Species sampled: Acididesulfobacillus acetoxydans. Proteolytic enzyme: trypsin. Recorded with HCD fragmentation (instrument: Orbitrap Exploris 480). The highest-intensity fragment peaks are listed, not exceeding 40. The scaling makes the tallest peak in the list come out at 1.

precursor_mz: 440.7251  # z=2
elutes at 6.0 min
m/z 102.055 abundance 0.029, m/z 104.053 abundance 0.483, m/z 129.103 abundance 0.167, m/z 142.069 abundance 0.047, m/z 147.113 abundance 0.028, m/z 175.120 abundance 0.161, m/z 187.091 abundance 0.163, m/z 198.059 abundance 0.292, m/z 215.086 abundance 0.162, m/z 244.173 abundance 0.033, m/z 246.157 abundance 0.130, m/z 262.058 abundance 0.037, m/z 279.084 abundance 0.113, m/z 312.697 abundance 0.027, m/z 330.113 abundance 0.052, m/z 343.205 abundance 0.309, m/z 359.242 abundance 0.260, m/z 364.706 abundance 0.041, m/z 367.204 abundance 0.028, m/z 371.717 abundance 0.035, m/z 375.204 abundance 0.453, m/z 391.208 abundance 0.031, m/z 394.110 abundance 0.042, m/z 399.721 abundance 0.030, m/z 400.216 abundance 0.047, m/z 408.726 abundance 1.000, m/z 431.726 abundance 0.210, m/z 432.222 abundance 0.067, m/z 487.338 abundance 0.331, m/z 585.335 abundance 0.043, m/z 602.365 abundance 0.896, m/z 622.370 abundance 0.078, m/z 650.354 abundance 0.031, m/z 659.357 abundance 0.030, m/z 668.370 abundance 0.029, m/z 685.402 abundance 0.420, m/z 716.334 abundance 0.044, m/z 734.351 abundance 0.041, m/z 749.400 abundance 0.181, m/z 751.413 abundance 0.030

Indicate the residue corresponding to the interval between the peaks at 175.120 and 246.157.
Gap of 71.037 observed, consistent with residue mass 71.037 for alanine (A).

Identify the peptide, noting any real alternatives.
1. MM(+15.99)DKIAR - firm, 98%

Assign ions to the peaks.
104.053 [imm(M)] | 175.120 [y_1] | 215.086 [b_2-CH4SO] | 244.173 [y_4++] | 246.157 [y_2] | 279.084 [b_2] | 330.113 [b_3-CH4SO] | 343.205 [y_6-CH4SO++] | 359.242 [y_3] | 375.204 [y_6++] | 394.110 [b_3] | 408.726 [parent-CH4SO++] | 487.338 [y_4] | 585.335 [y_5-NH3] | 602.365 [y_5] | 685.402 [y_6-CH4SO] | 749.400 [y_6]

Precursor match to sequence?
The m/z calculates to 440.7226, so the error is +5.7 ppm.

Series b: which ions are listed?
b2 and b3.

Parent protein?
Pyruvate kinase (DEACI_2592, A0A8S0WZE6), residues 325 to 331.